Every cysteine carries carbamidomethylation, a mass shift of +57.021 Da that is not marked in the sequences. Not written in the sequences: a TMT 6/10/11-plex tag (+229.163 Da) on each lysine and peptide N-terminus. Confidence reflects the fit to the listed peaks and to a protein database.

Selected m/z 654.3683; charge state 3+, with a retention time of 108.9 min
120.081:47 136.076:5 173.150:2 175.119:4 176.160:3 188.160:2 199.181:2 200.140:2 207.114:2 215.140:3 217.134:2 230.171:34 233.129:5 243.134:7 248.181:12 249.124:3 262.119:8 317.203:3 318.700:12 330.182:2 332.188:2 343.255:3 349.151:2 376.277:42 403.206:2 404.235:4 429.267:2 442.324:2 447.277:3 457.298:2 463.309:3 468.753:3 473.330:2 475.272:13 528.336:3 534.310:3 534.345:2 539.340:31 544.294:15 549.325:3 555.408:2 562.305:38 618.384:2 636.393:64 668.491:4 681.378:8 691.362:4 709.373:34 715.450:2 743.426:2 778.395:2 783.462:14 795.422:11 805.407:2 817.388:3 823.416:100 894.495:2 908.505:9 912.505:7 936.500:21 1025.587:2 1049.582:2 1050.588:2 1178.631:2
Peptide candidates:
1. SSASFNIIEFPYK - very strong
Chemical formula: C87[13C]8H143N17[15N]2O25; Calculated monoisotopic mass: 1960.0712 Da; Precursor mass error: +6.1 ppm; Explained intensity: 87%; From protein: Integrin alpha-V (Itgav, P43406); Residues: 948-960
Fragment matches: 120.081 Imm-F | 136.076 Imm-Y | 215.140 internal IE-28 | 230.171 cleaved tag | 243.134 internal IE | 262.119 internal FN | 317.203 b1 | 318.700 y3^2 | 349.151 internal SFN | 376.277 y1 | 404.235 b2 | 447.277 a3 | 475.272 b3 | 534.310 a4 | 539.340 y2 | 544.294 b4-18 | 562.305 b4 | 618.384 y3-18 | 636.393 y3 | 681.378 a5 | 691.362 b5-18 | 709.373 b5 | 783.462 y4 | 795.422 a6 | 805.407 b6-18 | 823.416 b6 | 894.495 y5-18 | 908.505 a7 | 912.505 y5 | 936.500 b7 | 1025.587 y6 | 1049.582 b8 | 1050.588 b8 13C | 1178.631 b9
Apparently also in the isolation window: GAAVASGFDGAIQLVSLR, charge 3, m/z 654.37; its peaks: 175.119 y1 | 429.267 b3 | 528.336 b4 | 715.450 y6 | 743.426 b7

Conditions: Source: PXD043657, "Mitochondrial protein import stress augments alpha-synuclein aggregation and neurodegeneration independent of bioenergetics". The material is from Mus musculus. Proteins were digested with trypsin. The experiment used Orbitrap Fusion Lumos as its mass spectrometer.